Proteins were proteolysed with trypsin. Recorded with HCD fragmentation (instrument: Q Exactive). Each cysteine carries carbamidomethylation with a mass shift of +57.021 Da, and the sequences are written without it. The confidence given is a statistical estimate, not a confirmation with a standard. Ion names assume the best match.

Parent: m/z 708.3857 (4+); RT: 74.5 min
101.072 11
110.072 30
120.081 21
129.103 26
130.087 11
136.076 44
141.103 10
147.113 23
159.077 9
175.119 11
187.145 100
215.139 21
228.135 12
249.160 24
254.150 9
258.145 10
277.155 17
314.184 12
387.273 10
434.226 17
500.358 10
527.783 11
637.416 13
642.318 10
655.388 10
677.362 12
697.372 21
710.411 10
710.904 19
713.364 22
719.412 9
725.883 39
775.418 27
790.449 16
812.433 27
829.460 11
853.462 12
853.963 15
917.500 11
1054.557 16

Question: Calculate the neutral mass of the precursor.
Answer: 2829.514 Da, which is the difference m/z − 1.00728 multiplied by 4.

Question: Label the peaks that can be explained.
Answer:
mz,ion
147.113,y1
434.226,y4
917.500,y8
697.372,y12^2
725.883,y13^2
775.418,y14^2
853.462,y16^2
277.155,b2
713.364,b6
812.433,b7
129.103,y1-H2O
130.087,y1-NH3
258.145,y2-H2O
249.160,a2
159.077,SA internal
228.135,AGV internal
254.150,VGP internal
314.184,K(gg)A internal
101.072,imm. Q
110.072,imm. H
136.076,imm. Y
853.963,y16^2+i

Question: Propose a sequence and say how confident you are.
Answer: LYVHEAVK(gg)AGVVGPELHEQLLSAEK, 99%

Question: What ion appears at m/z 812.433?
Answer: Identity of m/z 812.433: b7 - the first 7 residues (LYVHEAV), charge 1+.

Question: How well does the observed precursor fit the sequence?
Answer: With a calculated m/z of 708.3829, the error comes to +4.0 ppm.

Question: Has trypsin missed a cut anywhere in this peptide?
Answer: Zero.